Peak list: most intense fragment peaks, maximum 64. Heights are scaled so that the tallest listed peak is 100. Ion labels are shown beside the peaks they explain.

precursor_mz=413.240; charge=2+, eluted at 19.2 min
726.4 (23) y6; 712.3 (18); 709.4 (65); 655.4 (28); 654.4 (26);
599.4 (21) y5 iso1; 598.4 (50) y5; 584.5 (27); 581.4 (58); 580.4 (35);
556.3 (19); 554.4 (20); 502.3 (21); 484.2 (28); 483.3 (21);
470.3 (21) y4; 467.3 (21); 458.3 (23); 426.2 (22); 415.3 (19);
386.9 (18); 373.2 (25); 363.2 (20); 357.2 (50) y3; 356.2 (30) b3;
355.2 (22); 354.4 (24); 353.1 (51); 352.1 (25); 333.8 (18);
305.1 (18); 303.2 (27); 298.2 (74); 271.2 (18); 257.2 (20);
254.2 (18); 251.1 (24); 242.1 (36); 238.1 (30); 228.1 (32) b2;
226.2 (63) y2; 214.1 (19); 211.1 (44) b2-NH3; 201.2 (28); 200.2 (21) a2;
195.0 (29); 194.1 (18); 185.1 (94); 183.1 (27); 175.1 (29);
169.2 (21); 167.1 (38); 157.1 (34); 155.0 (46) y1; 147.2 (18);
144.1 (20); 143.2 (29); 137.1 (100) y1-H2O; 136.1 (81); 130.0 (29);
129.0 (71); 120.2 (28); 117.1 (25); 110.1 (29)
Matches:
  VQQLMAK(+8), probability 0.99
Mods: a heavy SILAC label on K7; Intensity explained: 24%; Protein's organism: Homo sapiens; Measured neutral mass: 824.465 Da

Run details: Species: Homo sapiens. Recorded for this sample: strain: HEK293 Flp-In T-REx; material: whole cell lysate; medium: SILAC DMEM high glucose with 10% dialyzed FBS; time: 72 h after siRNA transfection; silac mix: TRABD siRNA versus non-targeting siRNA. The protein sample was treated with trypsin for digestion. Fragmentation was carried out by HCD, with Orbitrap Ascend as the instrument. The fragment scans are low resolution (about ±0.5 m/z).